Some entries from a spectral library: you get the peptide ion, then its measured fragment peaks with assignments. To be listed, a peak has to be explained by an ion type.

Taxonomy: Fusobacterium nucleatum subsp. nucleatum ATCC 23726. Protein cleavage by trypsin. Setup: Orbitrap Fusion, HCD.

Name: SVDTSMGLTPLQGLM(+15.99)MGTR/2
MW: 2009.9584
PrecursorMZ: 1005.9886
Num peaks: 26
159.113 16 a2
175.119 9 y1
187.108 10 b2
276.102 4 int SMG
302.135 8 b3
333.189 5 y3
339.203 5 int PLQ
403.182 5 b4
464.229 9 y4
472.206 7 b5-H2O
547.266 6 y5-CH4SO
660.271 5 b7-H2O
717.373 13 y7-CH4SO
781.371 11 y7
845.433 8 y8-CH4SO
892.412 4 b9
909.430 9 y8
1055.568 100 y10-CH4SO
1119.567 52 y10
1156.616 38 y11-CH4SO
1220.615 23 y11
1269.701 9 y12-CH4SO
1326.722 31 y13-CH4SO
1390.720 13 y13
1457.764 9 y14-CH4SO
1544.802 6 y15-CH4SO
P(correct): 95%

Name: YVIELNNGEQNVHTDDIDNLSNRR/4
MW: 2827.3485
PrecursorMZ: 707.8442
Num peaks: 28
175.119 20 y1
200.139 12 int LN-CO
201.124 9 int LS
215.139 56 int IE-CO
228.135 9 int LN
235.145 100 a2
243.134 43 int IE
263.140 56 b2
380.216 33 y6 2+
494.272 18 y8 2+
551.786 12 y9 2+
659.825 21 y11 2+
719.847 9 y12-NH3 2+
728.355 43 y12 2+
759.428 18 y6
777.890 15 y13 2+
834.913 22 y14 2+
835.413 27 y14 2+ isotope
890.435 13 y15-NH3 2+
898.942 19 y15 2+
963.464 9 y16 2+
987.541 12 y8
991.976 28 y17 2+
1040.489 12 y18-NH3 2+
1048.995 12 y18 2+
1097.504 11 y19-NH3 2+
1102.568 10 y9
1106.016 13 y19 2+
P(correct): 99%

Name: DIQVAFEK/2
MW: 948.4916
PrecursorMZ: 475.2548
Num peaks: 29
101.071 9 Imm-Q
102.055 2 Imm-E
120.081 31 Imm-F
129.102 16 y1-H2O
130.087 8 y1-NH3
147.113 16 y1
171.113 3 int VA
191.118 6 int AF-CO
200.140 27 int QV-CO
201.124 100 a2
211.108 3 b2-H2O
219.113 7 int AF
228.135 11 int QV
229.119 7 b2
249.124 4 int FE-CO
258.145 15 y2-H2O
276.156 13 y2
277.119 6 int FE
299.172 7 int QVA
318.182 3 int VAF
348.156 2 int AFE
352.193 4 y6-H2O 2+
357.178 3 b3
423.225 16 y3
494.262 19 y4
593.330 9 y5
703.378 5 y6-H2O
704.363 11 y6-NH3
721.388 5 y6
P(correct): 99%